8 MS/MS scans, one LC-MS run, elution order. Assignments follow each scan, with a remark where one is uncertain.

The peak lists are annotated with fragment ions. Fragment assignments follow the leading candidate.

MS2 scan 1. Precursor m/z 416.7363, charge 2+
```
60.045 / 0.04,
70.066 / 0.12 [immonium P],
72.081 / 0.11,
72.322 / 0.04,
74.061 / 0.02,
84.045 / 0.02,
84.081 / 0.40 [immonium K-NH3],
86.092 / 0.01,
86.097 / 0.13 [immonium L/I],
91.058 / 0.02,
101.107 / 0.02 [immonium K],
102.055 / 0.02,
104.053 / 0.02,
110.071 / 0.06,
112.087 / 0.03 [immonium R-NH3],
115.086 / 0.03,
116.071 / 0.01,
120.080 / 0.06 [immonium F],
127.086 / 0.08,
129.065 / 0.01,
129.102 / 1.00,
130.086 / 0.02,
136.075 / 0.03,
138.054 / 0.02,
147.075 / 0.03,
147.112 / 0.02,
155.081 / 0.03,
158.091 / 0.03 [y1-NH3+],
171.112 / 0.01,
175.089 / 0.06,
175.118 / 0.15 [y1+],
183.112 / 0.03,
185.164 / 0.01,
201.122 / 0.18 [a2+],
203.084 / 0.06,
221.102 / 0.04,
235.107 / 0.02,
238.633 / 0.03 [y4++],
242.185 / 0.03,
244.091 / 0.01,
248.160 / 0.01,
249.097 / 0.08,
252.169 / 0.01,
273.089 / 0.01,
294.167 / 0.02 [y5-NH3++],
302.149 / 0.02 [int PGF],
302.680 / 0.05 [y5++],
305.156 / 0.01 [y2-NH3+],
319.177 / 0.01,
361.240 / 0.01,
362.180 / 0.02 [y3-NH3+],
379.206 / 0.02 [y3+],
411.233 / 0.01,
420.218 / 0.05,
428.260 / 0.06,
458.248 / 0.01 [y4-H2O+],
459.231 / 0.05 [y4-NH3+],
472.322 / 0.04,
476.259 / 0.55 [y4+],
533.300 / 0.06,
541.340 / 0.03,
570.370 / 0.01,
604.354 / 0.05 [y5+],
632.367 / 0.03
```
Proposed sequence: DLKPGFR (confidence 0.70); else none of these (confidence 0.30)

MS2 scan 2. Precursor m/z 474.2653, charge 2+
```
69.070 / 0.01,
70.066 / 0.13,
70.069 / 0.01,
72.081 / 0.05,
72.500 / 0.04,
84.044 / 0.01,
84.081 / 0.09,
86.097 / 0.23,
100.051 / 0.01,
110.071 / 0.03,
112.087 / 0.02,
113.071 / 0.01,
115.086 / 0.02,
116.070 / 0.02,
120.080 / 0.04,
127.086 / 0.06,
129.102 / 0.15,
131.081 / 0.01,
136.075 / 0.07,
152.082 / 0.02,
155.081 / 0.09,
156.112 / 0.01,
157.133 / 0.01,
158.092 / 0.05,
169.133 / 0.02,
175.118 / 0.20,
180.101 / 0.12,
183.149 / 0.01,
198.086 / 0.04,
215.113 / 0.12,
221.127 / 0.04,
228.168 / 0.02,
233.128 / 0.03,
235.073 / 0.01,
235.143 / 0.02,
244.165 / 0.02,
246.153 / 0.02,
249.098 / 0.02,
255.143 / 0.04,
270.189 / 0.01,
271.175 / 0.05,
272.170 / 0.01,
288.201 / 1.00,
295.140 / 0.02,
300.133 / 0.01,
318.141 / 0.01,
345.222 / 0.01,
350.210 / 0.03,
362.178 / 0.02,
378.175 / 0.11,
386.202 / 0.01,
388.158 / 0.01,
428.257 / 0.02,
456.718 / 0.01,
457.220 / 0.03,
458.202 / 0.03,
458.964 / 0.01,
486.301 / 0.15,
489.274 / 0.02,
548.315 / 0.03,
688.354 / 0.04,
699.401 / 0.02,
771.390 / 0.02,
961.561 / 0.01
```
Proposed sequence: not identified

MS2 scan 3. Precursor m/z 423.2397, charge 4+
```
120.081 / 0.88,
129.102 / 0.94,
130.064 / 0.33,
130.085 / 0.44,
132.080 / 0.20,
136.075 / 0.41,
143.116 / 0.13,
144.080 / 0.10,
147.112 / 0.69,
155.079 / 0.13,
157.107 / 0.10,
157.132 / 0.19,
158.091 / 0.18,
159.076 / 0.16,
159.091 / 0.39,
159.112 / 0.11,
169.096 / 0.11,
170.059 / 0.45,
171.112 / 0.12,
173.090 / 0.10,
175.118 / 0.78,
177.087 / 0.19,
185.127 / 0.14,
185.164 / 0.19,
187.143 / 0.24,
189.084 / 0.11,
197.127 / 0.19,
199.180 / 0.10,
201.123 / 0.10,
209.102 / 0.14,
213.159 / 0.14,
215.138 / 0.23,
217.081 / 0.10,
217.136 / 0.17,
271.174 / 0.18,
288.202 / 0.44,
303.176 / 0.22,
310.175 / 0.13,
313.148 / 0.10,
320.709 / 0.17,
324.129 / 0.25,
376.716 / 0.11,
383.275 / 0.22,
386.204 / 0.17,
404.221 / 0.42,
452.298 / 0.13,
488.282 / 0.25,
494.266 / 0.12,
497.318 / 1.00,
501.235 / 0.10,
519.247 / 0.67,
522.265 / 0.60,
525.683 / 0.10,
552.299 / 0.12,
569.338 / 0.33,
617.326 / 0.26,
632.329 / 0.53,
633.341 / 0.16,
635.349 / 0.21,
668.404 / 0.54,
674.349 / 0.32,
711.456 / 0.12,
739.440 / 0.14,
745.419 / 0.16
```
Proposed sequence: unassigned
Several fragments fit a peptide of similar m/z: HADVVLIDTAGR, charge 3, m/z 422.89; its peaks: y1+ 175.118, b2+ 209.102, y3+ 303.176, b3+ 324.129, b5+ 522.265, b6+ 635.349, y7+ 745.419

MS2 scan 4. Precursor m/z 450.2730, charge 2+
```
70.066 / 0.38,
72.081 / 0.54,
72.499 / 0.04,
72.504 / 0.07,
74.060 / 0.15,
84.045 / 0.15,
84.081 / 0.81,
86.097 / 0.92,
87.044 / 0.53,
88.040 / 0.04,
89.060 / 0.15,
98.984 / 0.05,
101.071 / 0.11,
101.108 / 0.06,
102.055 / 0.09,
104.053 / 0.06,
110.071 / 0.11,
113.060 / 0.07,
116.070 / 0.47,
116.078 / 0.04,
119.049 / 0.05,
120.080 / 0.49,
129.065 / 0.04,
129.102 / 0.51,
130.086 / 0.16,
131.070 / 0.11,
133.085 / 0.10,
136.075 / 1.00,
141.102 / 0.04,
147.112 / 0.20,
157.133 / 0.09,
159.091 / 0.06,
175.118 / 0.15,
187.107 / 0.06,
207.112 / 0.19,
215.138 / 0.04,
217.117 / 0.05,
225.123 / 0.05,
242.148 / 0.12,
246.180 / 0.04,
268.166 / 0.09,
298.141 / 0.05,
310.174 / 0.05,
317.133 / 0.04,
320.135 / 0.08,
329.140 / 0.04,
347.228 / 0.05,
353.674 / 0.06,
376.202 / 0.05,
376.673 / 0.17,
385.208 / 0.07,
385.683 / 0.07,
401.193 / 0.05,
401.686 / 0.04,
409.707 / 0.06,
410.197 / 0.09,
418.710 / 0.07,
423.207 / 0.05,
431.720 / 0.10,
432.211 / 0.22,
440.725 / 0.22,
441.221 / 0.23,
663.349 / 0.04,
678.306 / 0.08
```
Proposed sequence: no confident match

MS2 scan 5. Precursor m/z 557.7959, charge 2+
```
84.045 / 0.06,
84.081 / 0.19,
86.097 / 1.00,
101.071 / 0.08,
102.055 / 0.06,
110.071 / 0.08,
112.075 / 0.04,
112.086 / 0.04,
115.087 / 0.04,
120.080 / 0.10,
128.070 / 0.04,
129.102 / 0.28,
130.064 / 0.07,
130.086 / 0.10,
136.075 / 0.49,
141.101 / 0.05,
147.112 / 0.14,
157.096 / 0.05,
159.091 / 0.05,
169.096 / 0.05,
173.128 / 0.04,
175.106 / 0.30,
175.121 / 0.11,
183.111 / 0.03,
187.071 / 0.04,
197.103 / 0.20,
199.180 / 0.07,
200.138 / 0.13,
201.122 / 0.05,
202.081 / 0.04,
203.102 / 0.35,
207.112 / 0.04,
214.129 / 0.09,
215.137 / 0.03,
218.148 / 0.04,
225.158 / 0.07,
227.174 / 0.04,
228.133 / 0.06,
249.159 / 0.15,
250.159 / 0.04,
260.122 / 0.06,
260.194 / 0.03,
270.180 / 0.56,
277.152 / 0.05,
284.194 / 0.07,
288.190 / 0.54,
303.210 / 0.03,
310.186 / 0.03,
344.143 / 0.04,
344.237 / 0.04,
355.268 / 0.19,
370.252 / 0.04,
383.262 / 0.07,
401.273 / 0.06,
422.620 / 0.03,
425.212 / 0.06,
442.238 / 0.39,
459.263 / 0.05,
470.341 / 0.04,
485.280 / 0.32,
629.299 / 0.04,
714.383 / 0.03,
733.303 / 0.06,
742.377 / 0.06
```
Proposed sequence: no confident match

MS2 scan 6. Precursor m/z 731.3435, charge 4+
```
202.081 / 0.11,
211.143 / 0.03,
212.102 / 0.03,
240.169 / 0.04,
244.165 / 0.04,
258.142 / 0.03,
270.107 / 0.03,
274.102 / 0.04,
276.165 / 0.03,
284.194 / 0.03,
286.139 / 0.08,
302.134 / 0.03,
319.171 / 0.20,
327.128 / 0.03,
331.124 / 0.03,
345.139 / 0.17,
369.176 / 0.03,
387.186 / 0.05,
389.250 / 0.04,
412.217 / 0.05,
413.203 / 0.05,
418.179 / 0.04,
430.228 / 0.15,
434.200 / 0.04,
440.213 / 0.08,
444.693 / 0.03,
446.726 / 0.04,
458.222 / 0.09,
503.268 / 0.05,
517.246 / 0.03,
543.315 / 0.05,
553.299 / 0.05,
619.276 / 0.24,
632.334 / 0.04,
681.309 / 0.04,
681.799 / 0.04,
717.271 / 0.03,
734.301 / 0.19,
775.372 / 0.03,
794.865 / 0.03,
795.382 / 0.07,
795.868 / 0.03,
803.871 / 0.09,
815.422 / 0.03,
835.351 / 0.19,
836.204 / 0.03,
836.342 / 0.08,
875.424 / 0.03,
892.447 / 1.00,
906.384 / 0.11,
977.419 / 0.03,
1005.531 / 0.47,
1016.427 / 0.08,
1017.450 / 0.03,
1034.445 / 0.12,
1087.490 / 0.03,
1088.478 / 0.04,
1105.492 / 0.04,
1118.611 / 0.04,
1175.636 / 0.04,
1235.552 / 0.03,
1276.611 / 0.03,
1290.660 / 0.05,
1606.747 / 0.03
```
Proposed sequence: not identified
Several fragments fit a peptide of similar m/z: ATDGILPYQDITR, charge 2, m/z 731.88; its peaks: y2+ 276.165, b4+ 345.139, y3+ 389.250, b5+ 458.222, y5+ 632.334, y7+ 892.447, y8+ 1005.531, y10+ 1175.636, y11+ 1290.660

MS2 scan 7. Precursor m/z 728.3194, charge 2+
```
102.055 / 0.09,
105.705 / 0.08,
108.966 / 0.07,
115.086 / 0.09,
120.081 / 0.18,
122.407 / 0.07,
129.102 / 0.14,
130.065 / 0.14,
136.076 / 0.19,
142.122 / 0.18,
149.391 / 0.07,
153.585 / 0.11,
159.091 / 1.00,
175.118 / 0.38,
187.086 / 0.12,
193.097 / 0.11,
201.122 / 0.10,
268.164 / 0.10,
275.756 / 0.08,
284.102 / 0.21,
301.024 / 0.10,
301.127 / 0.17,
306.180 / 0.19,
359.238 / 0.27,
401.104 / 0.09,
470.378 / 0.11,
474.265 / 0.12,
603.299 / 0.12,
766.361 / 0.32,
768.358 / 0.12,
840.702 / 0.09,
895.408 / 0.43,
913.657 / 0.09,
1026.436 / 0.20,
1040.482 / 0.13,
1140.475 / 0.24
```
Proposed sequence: none found

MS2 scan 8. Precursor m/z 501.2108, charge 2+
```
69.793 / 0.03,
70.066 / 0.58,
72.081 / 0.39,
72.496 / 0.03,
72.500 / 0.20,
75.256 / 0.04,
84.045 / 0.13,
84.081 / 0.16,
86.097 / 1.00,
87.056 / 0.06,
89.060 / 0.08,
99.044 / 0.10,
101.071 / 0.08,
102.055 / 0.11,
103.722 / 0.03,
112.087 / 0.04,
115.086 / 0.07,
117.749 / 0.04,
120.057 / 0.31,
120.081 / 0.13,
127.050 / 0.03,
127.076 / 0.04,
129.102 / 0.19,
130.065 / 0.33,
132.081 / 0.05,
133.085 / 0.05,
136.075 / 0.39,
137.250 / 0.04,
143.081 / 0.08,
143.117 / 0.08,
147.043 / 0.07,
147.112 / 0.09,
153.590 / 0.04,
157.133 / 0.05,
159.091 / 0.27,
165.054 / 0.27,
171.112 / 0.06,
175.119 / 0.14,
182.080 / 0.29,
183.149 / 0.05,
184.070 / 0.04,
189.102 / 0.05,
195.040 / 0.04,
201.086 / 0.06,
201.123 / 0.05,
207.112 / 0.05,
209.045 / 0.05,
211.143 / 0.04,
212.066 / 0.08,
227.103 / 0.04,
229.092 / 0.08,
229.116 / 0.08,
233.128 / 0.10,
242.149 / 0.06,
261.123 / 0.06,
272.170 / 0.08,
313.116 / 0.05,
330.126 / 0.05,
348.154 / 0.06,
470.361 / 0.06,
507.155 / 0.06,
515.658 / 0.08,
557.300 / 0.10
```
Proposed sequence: not identified

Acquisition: Organism: Nitrospira moscoviensis. The sample: run type: fraction series; strain: M-1; genome: NZ_CP011801.1; material: cells; medium: NOB mineral salts medium with nitrite; setting: membrane bioreactor, steady state; extract: soluble protein fraction, high pH reversed-phase fractionated; fraction: high pH fraction 3. Proteins were cut into peptides with trypsin. For these measurements the instrument was Q Exactive.